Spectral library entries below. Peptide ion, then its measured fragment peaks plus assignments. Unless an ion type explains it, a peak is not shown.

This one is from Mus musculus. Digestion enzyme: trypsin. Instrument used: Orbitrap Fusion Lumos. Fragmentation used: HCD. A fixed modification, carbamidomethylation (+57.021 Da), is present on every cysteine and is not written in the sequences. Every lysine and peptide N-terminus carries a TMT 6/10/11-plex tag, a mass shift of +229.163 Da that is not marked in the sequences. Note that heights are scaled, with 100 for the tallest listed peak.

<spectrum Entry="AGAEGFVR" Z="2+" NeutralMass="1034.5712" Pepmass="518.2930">
<productMz>120.081 157.108 158.092 175.119 230.170 257.161 273.212 274.187 301.207 334.139 358.229 401.271 404.231 429.266 461.251 478.277 530.314 558.309 587.335 615.330 678.357 734.404 735.379 744.389 762.398 833.472 861.468</productMz>
<I>31 2 18 79 39 16 11 4 11 3 9 6 5 22 4 43 12 30 4 100 5 64 29 3 90 7 10</I>
<annotation>"imm. F" "y1-H2O" "y1-NH3" "y1" "tag ion" "y2-NH3" "a1" "y2" "b1" "internal-EGF" "b2" "a3" "y3-NH3" "b3" "y4-NH3" "y4" "a4" "b4" "a5" "b5" "y6" "a6" "y7" "b6-H2O" "b6" "a7" "b7"</annotation>
</spectrum>
ID confidence: secure

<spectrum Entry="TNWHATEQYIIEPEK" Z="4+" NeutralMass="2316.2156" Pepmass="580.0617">
<productMz>136.076 159.092 230.170 301.689 324.145 376.276 487.308 505.318 535.267 590.784 599.296 602.370 672.315 680.827 713.403 731.412 737.370 1197.582 1360.645</productMz>
<I>18 15 32 40 5 82 18 61 12 9 74 100 6 69 23 10 15 10 11</I>
<annotation>"imm. Y" "imm. W" "tag ion" "y3^2+" "internal-WH" "y1" "y2-H2O" "y2" "b7^2+" "b8-NH3^2+" "b8^2+" "y3" "b9-NH3^2+" "b9^2+" "y4-H2O" "y4" "b10^2+" "b8" "b9"</annotation>
</spectrum>
ID confidence: secure

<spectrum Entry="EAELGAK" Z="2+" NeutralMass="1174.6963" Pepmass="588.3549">
<productMz>201.087 230.170 331.218 359.213 376.276 402.255 430.250 486.324 487.308 504.335 531.298 559.293 579.351 579.843 617.419 644.381 672.377 728.451 746.461 772.440 800.435 817.498</productMz>
<I>3 100 26 49 51 11 30 4 8 39 19 94 14 9 48 11 58 5 28 13 45 62</I>
<annotation>"internal-AE" "tag ion" "a1" "b1" "y1" "a2" "b2" "y3-H2O" "y3-NH3" "y3" "a3" "b3" "precursor-H2O^2+" "precursor-NH3^2+" "y4" "a4" "b4" "y5-H2O" "y5" "a6" "b6" "y6"</annotation>
</spectrum>
ID confidence: secure

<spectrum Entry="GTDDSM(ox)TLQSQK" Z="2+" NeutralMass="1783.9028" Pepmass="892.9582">
<productMz>230.170 287.192 360.244 376.275 388.239 475.271 503.266 504.334 590.298 591.366 618.293 677.329 702.398 705.324 719.424 788.360 832.508 860.959 883.952 889.410 916.529 933.555 1002.491 1016.591 1066.492 1103.624 1130.551 1217.578 1218.650 1333.681 1345.641</productMz>
<I>17 2 2 9 2 5 12 4 2 11 21 6 2 4 7 3 12 100 2 4 2 5 6 2 1 11 8 2 7 2 4</I>
<annotation>"tag ion" "b1" "a2" "y1" "b2" "a3" "b3" "y2" "a4" "y3" "b4" "a5" "y4-NH3" "b5" "y4" "b6-CH4SO" "y5" "precursor-CH4SO^2+" "precursor-H2O^2+" "b7-CH4SO" "y6-NH3" "y6" "b8-CH4SO" "y7-CH4SO" "b8" "y8-CH4SO" "b9-CH4SO" "b10-CH4SO" "y9-CH4SO" "y10-CH4SO" "b11-CH4SO"</annotation>
</spectrum>
ID confidence: secure